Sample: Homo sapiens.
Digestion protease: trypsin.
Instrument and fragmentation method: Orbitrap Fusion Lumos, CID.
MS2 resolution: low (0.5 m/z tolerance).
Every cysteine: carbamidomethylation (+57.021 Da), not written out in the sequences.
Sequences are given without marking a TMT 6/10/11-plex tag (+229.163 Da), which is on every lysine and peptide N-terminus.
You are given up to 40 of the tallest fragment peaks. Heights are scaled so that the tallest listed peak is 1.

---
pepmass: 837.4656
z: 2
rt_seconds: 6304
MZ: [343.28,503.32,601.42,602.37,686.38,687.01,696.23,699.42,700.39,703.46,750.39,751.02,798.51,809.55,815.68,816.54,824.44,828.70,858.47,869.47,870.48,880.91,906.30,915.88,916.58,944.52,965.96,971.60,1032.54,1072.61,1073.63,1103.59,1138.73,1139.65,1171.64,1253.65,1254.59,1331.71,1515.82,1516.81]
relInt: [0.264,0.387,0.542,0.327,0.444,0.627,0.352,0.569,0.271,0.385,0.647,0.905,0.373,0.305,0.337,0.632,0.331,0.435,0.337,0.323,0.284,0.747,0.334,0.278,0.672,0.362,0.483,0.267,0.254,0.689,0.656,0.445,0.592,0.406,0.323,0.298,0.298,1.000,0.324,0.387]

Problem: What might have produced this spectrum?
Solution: LCVTIQEANQLR (0.99)

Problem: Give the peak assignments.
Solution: 343.28 (b_1), 503.32 (b_2), 601.42 (y_5), 703.46 (b_4), 798.51 (b_5-18), 816.54 (b_5), 828.70 (precursor-18^2), 858.47 (y_7), 944.52 (b_6), 971.60 (y_8), 1072.61 (y_9), 1171.64 (y_10), 1331.71 (y_11)

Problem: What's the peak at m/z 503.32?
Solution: The signal at m/z 503.32 is annotated b_2: the first 2 residues (LC), charge 1+.